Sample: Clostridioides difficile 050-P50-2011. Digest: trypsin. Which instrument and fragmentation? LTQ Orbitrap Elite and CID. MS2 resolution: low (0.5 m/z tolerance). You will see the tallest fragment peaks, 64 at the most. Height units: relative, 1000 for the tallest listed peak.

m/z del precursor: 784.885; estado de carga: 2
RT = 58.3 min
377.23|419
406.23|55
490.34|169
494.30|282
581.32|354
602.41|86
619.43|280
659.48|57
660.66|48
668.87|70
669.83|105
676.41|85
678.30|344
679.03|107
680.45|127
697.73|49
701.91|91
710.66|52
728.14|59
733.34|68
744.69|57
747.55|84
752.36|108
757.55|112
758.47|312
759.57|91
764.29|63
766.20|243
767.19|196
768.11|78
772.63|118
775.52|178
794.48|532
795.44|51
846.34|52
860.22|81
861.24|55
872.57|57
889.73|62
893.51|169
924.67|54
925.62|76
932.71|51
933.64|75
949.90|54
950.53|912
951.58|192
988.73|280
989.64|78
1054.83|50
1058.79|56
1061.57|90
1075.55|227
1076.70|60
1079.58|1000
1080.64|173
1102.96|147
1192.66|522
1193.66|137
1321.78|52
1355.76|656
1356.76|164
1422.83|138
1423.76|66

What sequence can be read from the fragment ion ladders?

The precursor is at m/z 784.885, its charge is 2+, and its neutral mass is 1567.755 Da.

Series: y; read from: C-terminus; start: water plus a proton (19.018):
y? 494.30: +475.28 = residues left unassigned
y? 581.32: +87.02 = S
y? 680.45: +99.13 = V
y? 794.48: +114.03 = N
y? 893.51: +99.03 = V
y? 950.53: +57.02 = G
y? 1079.58: +129.05 = E
y? 1192.66: +113.08 = L/I
y? 1355.76: +163.10 = Y
Intact peptide (MH+) less the final y ion: 213.00 = maybe G + R, or N + V; order not shown

The b series is read from the N-terminus and starts from a proton (1.007):
b? 377.23: +376.22 = residues left unassigned
b? 490.34: +113.11 = L/I
b? 619.43: +129.09 = E
b? 676.41: +56.98 = G
b? 775.52: +99.11 = V
b? 1075.55: +300.03 = maybe H + Y, or N + W; order not shown
b? 1321.78: +246.23 = maybe D + M, or F + V, or M(+15.99) + V; order not shown
b? 1422.83: +101.05 = T
From the final b ion to the full peptide (MH+, water subtracted): 127.92 = K/Q

Putting the steps together: [gap 213.00]YLEGVNVS[gap 246.23]T(K/Q). This is not a full sequence. L is written for L/I.

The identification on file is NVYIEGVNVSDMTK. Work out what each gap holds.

NV accounts for the 213.00 gap (calc. 213.111).
DM accounts for the 246.23 gap (calc. 246.067).
Total: 1567.755 Da calculated, 1567.755 Da from the precursor.

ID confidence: almost certain
Peak labels:
377.23 → b3+
490.34 → b4+
494.30 → y4+
581.32 → y5+
602.41 → b5-NH3+
619.43 → b5+
659.48 → b6-NH3+
676.41 → b6+
678.30 → y12++
680.45 → y6+
728.14 → y13++
757.55 → b7-H2O+
758.47 → b7-NH3+
759.57 → b7-NH3+ iso1
775.52 → b7+
794.48 → y7+
795.44 → y7+ iso1
872.57 → b8-NH3+
893.51 → y8+
933.64 → y9-NH3+
950.53 → y9+
951.58 → y9+ iso1
1061.57 → y10-H2O+
1075.55 → b10+
1076.70 → b10+ iso1
1079.58 → y10+
1080.64 → y10+ iso1
1192.66 → y11+
1193.66 → y11+ iso1
1321.78 → b12+
1355.76 → y12+
1356.76 → y12+ iso1
1422.83 → b13+
1423.76 → b13+ iso1